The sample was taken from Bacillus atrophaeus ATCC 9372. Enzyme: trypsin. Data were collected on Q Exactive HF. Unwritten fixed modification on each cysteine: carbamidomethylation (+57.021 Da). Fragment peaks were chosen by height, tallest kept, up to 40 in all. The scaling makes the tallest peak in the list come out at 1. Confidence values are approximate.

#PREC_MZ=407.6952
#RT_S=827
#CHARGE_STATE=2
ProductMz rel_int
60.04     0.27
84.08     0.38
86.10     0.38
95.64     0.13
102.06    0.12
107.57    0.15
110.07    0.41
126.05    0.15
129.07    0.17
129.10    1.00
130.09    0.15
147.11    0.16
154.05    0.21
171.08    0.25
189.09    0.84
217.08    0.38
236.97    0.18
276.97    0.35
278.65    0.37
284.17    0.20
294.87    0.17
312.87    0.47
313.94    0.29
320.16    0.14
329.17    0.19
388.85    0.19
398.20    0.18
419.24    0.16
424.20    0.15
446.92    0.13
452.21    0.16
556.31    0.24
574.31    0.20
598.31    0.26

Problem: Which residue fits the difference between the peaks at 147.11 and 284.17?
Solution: The interval measures 137.06 and matches histidine (H), residue mass 137.06.

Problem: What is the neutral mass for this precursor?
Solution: Subtract 1.00728 from the m/z and multiply the result by 2: 813.376 Da.

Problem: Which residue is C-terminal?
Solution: Lysine [K].

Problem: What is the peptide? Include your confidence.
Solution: SEGWAHK - good

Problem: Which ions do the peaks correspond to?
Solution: 60.04 [a1]; 84.08 [imm. K-NH3]; 102.06 [imm. E]; 110.07 [imm. H]; 129.10 [y1-H2O]; 130.09 [y1-NH3]; 147.11 [y1]; 189.09 [a2]; 217.08 [b2]; 284.17 [y2]; 452.21 [internal GWAH]; 598.31 [y5]

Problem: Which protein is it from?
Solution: Gluconate kinase (BATR1942_18015, A0ABN3ZFA5), residues 104 to 110.

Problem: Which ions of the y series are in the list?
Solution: y1, y2 and y5.

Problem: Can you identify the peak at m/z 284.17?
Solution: It is y2 at m/z 284.17: the last 2 residues (HK), charge 1+.

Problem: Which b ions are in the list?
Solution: b2.